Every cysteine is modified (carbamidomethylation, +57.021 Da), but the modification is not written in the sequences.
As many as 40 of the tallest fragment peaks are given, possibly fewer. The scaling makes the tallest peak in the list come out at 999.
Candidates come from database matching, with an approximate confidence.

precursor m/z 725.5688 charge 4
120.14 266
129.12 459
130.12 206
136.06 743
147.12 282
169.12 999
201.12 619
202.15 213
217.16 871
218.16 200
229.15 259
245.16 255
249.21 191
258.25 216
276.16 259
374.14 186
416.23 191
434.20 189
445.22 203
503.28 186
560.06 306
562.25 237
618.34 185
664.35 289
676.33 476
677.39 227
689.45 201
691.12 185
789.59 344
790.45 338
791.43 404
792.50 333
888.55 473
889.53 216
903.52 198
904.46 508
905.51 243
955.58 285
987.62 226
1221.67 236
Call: IMETTDLHSNMMDFDYYKDTATEK
Est. probability: 0.90
Modified residues: none; Monoisotopic mass: 2898.2398 Da; Error: +2.2 ppm; Matched intensity: 36%; Protein: 2',3'-cyclic-nucleotide 2'-phosphodiesterase/3'-nucleotidase (cpdB, P08331); Residues: 26-49; Species: Escherichia coli; Measured neutral mass: 2898.246 Da; Order taken from the database: I1-M2, T4-D13, F14-D15, Y17-K18, D19-T22
Peak labels: 120.14 Imm-F | 129.12 y(1)-18 | 136.06 Imm-Y | 147.12 y(1) | 217.16 a(2) | 245.16 b(2) | 258.25 y(2)-18 | 276.16 y(2) | 374.14 b(3) | 560.06 y(9)^2+ | 664.35 y(6) | 691.12 y(11)^2+ | 955.58 y(8)

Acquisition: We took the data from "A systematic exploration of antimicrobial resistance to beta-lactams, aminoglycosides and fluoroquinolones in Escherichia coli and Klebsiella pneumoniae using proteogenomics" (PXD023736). This sample is of Escherichia coli origin. Digest: trypsin. The instrument in this experiment was Orbitrap Fusion Lumos; ions were fragmented by HCD. Fragment m/z values are accurate only to about 0.5.